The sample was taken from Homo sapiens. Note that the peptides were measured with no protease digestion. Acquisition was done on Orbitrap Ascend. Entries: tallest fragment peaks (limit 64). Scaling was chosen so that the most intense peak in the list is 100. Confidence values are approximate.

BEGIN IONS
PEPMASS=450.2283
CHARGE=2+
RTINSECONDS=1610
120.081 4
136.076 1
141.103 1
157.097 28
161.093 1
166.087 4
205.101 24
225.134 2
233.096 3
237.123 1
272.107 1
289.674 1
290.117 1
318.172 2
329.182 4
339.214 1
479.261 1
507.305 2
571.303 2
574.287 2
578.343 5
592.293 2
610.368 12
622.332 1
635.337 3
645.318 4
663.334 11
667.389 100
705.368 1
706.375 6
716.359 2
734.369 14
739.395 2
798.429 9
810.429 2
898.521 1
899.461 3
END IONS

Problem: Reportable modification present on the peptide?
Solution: No modifications to list.

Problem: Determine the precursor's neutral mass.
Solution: 898.442 Da, found by subtracting 1.00728 from the m/z and multiplying the difference by 2.

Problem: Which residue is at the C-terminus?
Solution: Phenylalanine (F)

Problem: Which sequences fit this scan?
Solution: GHRGPSAAF (99%)

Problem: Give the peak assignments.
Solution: 166.087: y1 | 237.123: y2 | 705.368: y7 | 592.293: b6 | 663.334: b7 | 734.369: b8 | 574.287: b6-H2O | 645.318: b7-H2O | 716.359: b8-H2O | 635.337: a7 | 706.375: a8 | 120.081: imm. F

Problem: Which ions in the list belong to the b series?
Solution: b6, b7 and b8.